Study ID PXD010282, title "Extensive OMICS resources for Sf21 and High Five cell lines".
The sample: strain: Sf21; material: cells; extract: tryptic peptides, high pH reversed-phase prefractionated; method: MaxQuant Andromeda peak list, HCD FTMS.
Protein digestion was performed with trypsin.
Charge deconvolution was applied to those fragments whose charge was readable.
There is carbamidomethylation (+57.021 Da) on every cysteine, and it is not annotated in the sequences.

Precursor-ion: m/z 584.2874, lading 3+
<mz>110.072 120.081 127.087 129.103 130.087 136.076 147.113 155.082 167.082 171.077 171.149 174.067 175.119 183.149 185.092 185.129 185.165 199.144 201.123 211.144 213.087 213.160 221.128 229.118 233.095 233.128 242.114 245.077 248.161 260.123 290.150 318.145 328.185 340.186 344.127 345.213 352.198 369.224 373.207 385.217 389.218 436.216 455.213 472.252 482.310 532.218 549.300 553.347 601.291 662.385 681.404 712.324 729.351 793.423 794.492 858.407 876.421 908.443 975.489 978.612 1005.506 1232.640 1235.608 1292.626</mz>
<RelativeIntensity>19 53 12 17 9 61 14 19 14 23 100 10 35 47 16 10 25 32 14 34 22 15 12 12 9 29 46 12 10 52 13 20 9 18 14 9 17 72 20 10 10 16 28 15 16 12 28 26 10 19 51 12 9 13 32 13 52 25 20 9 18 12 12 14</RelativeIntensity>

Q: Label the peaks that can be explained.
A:
- immonium H, 110.072
- immonium F, 120.081
- y1-H2O, 129.103
- y1-NH3, 130.087
- immonium Y, 136.076
- y1, 147.113
- a2, 171.149
- b2, 199.144
- y2, 248.161
- int(GPY), 318.145
- b3, 328.185
- y3, 385.217
- y4, 472.252
- y5, 601.291
- y6, 729.351
- y7-H2O, 858.407
- y7, 876.421
- y8, 975.489
- y10, 1235.608
- y11, 1292.626

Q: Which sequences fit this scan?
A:
- VVEMGPYVFQESHTK, probability 0.99

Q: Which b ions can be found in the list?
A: b2 and b3.